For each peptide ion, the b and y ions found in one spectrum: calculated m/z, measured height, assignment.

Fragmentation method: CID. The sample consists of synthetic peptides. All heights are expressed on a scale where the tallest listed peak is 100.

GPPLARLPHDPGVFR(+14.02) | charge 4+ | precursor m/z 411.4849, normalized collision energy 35
155.081 3 b2
295.176 4 y5++
336.203 1 y2
352.690 2 y6++
403.556 1 b12+++
426.907 1 y11+++
464.602 1 y12+++
470.280 1 b9++
496.953 100 y13+++
527.793 3 b10++
589.346 2 y5
604.830 2 b12++

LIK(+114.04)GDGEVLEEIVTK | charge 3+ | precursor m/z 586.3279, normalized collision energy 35
227.175 8 b2
230.660 1 y4++
248.160 17 y2
295.181 2 y5++
347.229 17 y3
359.703 7 y6++
414.217 9 b7++
416.245 58 y7++
460.313 14 y4
463.751 56 b8++
465.779 31 y8++
469.313 9 b3
520.293 39 b9++
526.335 4 b4
530.300 3 y9++
558.811 11 y10++
589.356 3 y5
616.324 2 y11++
641.362 5 b5
644.835 9 y12++
649.335 24 b11++
705.877 17 b12++
718.398 100 y6
755.412 31 b13++
765.904 37 y13++
805.935 22 b14++
822.446 7 y14++
827.426 27 b7
831.482 50 y7
926.494 39 b8
930.551 5 y8
1039.578 3 b9

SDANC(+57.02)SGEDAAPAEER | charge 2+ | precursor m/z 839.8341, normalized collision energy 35
304.162 3 y2
388.146 1 b4
433.204 4 y3
504.241 1 y4
548.177 3 b5
601.294 100 y5
635.209 2 b6
672.331 24 y6
703.286 3 y13++
738.805 3 y14++
743.368 10 y7
796.318 2 y15++
821.273 14 b8
858.395 13 y8
936.300 4 b9
987.438 4 y9
1007.337 10 b10
1044.459 10 y10
1078.374 44 b11
1131.491 8 y11
1246.464 3 b13
1291.522 3 y12
1375.507 2 b14
1504.549 2 b15

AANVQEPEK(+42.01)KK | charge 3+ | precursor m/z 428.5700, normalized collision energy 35
143.081 5 b2
257.124 2 b3
336.208 4 y5++
356.193 3 b4
400.729 2 y6++
464.759 12 y7++
514.293 8 y8++
571.314 100 y9++
606.833 9 y10++
613.294 3 b6

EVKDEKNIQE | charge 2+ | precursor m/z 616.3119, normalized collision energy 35
229.118 4 b2
276.119 16 y2
357.213 7 b3
380.695 3 y6++
389.203 11 y3
422.214 9 b7++
472.240 9 b4
478.756 10 b8++
502.256 53 y8++
503.246 20 y4
542.785 100 b9++
551.791 53 y9++
601.283 13 b5
631.341 13 y5
729.378 9 b6
760.384 16 y6
843.421 3 b7
875.411 29 y7
956.505 27 b8
1003.505 14 y8
1084.563 13 b9

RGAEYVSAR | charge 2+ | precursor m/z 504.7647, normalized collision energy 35
175.119 62 y1
214.130 2 b2
216.632 4 y4++
246.156 10 y2
285.167 5 b3
298.164 4 y5++
333.188 10 y3
338.674 3 b6++
382.190 10 b7++
398.203 6 y7++
414.210 86 b4
417.709 6 b8++
426.714 15 y8++
432.257 27 y4
577.273 37 b5
595.320 100 y5
676.341 66 b6
724.362 12 y6
763.373 41 b7
795.400 22 y7
834.410 59 b8
852.421 85 y8

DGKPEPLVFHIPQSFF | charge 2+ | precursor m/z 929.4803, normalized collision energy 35
301.151 2 b3
313.155 4 y2
398.203 2 b4
511.758 1 y8++
527.246 10 b5
528.245 4 y4
560.793 2 b10++
561.293 2 y9++
617.335 4 b11++
624.299 2 b6
625.298 76 y5
665.861 7 b12++
666.361 6 y11++
729.891 11 b13++
730.882 3 y12++
737.383 6 b7
738.382 16 y6
773.407 12 b14++
779.409 14 y13++
836.451 20 b8
843.456 10 y14++
846.941 50 b15++
871.967 66 y15++
875.441 17 y7
983.520 8 b9
1022.509 24 y8
1120.579 15 b10
1121.578 19 y9
1233.663 100 b11
1234.662 79 y10
1330.715 2 b12
1331.715 20 y11
1460.757 1 y12
1557.810 32 y13

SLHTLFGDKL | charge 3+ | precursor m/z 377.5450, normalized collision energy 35
201.123 2 b2
216.626 6 y4++
260.197 3 y2
276.661 21 b5++
290.160 67 y5++
338.182 4 b3
346.703 3 y6++
350.195 35 b6++
432.245 100 y4
439.230 5 b4
465.756 16 y8++
500.267 2 b9++
522.298 3 y9++
552.314 23 b5
579.314 38 y5
699.382 3 b6

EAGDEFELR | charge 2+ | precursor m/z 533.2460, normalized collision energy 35
175.119 19 y1
201.087 3 b2
288.203 61 y2
373.135 2 b4
404.695 2 y6++
417.246 75 y3
433.206 14 y7++
468.725 2 y8++
502.178 3 b5
564.314 100 y4
649.246 2 b6
693.357 37 y5
778.289 3 b7
808.384 4 y6
865.405 16 y7
891.373 2 b8